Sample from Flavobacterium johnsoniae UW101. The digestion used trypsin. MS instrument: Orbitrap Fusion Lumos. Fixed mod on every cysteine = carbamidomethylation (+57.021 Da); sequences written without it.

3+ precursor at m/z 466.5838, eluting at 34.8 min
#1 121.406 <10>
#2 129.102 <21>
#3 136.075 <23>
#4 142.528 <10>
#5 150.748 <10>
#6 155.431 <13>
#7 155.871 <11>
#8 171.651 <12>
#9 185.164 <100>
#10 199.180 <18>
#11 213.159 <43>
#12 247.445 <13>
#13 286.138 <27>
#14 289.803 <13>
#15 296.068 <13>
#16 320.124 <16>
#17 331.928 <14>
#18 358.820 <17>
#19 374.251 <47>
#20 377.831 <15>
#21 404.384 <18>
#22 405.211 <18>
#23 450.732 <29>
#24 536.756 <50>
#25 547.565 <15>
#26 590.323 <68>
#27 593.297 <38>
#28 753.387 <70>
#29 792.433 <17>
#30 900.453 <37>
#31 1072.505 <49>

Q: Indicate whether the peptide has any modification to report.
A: No, none to report.

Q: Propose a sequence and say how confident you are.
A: VLLGDFYTDKAR
Posterior probability: 0.99
Could also be: none found

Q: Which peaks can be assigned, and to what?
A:
m/z 136.075: immonium Y
m/z 185.164: a2
m/z 213.159: b2
m/z 286.138: internal-LGD
m/z 320.124: internal-GDF
m/z 374.251: y3
m/z 450.732: y7^2
m/z 536.756: y9^2
m/z 590.323: y5
m/z 593.297: y10^2
m/z 753.387: y6
m/z 900.453: y7
m/z 1072.505: y9

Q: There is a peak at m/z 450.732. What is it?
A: mz=450.732; ion=y7^2; description=the last 7 residues (FYTDKAR), charge 2+

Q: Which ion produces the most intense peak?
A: It is a2 at m/z 185.164: the first 2 residues (VL), charge 1+, minus CO.

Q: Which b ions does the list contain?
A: b2.